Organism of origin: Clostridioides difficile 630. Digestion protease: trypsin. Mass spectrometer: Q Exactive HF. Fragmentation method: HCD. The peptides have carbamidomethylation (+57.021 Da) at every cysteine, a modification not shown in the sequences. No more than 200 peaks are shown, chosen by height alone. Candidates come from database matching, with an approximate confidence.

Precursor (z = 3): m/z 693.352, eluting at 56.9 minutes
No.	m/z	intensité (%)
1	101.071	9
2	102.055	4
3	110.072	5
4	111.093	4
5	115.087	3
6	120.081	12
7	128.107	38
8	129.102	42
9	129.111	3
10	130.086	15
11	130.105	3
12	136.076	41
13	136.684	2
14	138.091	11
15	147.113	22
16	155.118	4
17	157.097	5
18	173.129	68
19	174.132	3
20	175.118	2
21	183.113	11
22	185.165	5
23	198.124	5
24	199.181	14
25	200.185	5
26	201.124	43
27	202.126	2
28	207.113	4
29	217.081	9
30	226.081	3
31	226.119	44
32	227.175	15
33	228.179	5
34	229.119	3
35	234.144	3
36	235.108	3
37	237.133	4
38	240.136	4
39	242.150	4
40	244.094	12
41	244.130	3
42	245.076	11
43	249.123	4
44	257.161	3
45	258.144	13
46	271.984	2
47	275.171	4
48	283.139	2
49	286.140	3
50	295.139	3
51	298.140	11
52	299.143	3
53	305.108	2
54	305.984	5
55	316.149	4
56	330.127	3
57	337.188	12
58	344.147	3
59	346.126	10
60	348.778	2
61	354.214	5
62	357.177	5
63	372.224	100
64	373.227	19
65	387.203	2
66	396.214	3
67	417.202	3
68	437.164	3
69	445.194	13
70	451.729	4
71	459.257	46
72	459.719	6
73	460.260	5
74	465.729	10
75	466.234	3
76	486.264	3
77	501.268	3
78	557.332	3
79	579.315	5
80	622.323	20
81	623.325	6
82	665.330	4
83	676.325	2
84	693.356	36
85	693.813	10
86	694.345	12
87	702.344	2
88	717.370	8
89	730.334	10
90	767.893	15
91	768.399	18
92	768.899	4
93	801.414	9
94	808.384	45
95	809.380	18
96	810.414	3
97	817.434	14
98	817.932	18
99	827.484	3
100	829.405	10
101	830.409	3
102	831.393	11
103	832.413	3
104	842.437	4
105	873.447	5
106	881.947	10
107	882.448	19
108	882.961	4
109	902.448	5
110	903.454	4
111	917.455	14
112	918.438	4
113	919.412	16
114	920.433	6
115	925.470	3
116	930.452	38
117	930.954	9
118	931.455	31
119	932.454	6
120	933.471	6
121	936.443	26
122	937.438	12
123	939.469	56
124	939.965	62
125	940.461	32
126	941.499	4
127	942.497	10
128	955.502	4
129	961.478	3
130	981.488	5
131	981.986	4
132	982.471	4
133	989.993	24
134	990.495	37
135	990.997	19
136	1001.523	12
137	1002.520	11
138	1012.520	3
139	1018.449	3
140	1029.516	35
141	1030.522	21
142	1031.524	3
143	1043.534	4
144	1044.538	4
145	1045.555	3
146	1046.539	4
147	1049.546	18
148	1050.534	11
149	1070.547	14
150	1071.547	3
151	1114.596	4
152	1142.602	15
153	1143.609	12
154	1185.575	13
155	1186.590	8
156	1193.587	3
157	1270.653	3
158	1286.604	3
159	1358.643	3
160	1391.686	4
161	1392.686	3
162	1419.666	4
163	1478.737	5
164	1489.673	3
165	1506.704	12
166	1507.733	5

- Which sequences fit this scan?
  VTDEVTREVLQDAYSPQK
Confidence: near certain, 99%

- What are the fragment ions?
  101.071 -> Imm-Q, 102.055 -> Imm-E, 129.102 -> y1-H2O, 130.086 -> y1-NH3, 130.105 -> y1-H2O M+1, 136.076 -> Imm-Y, 138.091 -> y2 2+, 147.113 -> y1, 173.129 -> a2, 174.132 -> a2 M+1, 183.113 -> b2-H2O, 198.124 -> internal PQ-CO, 201.124 -> b2, 202.126 -> b2 M+1, 207.113 -> internal AY-CO, 217.081 -> internal TD, 226.119 -> internal PQ, 229.119 -> internal EV, 235.108 -> internal AY, 242.150 -> internal LQ, 244.094 -> internal QD, 245.076 -> internal DE, 257.161 -> y2-H2O, 258.144 -> y2-NH3, 275.171 -> y2, 298.140 -> b3-H2O, 299.143 -> b3-H2O M+1, 316.149 -> b3, 344.147 -> internal DEV, 346.126 -> internal TDE, 354.214 -> y3-H2O, 357.177 -> internal LQD, 372.224 -> y3, 373.227 -> y3 M+1, 437.164 -> internal DAYS, 445.194 -> b4, 459.257 -> y4, 459.719 -> y8-H2O 2+, 460.260 -> y4 M+1, 465.729 -> b8 2+, 466.234 -> b8 2+ M+1, 486.264 -> internal EVTR, 622.323 -> y5, 623.325 -> y5 M+1, 676.325 -> y6-NH3, 693.356 -> parent 3+, 717.370 -> y12 2+, 767.893 -> y13 2+, 768.399 -> y13 2+ M+1, 768.899 -> y13 2+ M+2, 801.414 -> b7, 808.384 -> y7, 809.380 -> y7 M+1, 810.414 -> b14 2+, 817.434 -> y14 2+, 817.932 -> y14 2+ M+1, 873.447 -> y15-NH3 2+, 881.947 -> y15 2+, 882.448 -> y15 2+ M+1, 902.448 -> b16 2+, 918.438 -> y8-H2O, 919.412 -> y8-NH3, 930.452 -> b8, 931.455 -> b8 M+1, 932.454 -> b8 M+2, 936.443 -> y8, 937.438 -> y8 M+1, 939.469 -> y16 2+, 939.965 -> y16 2+ M+1, 940.461 -> y16 2+ M+2, 981.488 -> y17-NH3 2+, 981.986 -> y17-NH3 2+ M+1, 989.993 -> y17 2+, 990.495 -> y17 2+ M+1, 990.997 -> y17 2+ M+2, 1001.523 -> a9, 1002.520 -> a9 M+1, 1029.516 -> b9, 1030.522 -> b9 M+1, 1031.524 -> b9 M+2, 1049.546 -> y9, 1142.602 -> b10, 1143.609 -> b10 M+1, 1270.653 -> b11

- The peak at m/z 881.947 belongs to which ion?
  What appears at m/z 881.947 is y15 2+, namely the last 15 residues (EVTREVLQDAYSPQK), charge 2+.